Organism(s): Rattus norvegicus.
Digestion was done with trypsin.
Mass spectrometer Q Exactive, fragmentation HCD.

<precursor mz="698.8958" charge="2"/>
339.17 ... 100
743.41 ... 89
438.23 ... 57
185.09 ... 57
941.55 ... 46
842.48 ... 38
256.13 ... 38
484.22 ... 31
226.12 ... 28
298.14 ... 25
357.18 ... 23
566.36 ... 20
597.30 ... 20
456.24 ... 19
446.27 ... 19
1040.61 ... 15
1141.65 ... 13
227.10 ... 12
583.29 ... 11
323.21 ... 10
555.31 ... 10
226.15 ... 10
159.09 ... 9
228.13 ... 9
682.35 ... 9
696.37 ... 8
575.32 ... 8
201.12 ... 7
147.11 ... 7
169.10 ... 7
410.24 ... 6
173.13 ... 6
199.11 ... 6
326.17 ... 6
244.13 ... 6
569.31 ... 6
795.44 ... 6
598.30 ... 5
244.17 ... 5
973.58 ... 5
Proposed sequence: (+42.01)-AAATVVVPAEWIK
Conf.: very strong
Modified residues: acetylation on the N-terminus
Elemental formula: C66H105N15O18
Calculated monoisotopic mass: 1395.7762 Da
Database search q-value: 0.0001
Observed mass: 1395.777 Da
Order not shown by the fragments: A1-A2, P8-A9, W11-I12
Explained peaks: 147.11 [y1]; 159.09 [immonium W]; 169.10 [PA internal]; 173.13 [TV-CO internal]; 185.09 [b2]; 201.12 [TV internal]; 226.12 [AAT-H2O internal]; 228.13 [a3]; 244.13 [AAT internal]; 256.13 [b3]; 298.14 [PAE internal]; 339.17 [b4-H2O]; 357.18 [b4]; 438.23 [b5-H2O]; 446.27 [y3]; 484.22 [PAEW internal]; 555.31 [b6]; 575.32 [y4]; 597.30 [PAEWI internal]; 743.41 [y6]; 842.48 [y7]; 941.55 [y8]; 1040.61 [y9]; 1141.65 [y10]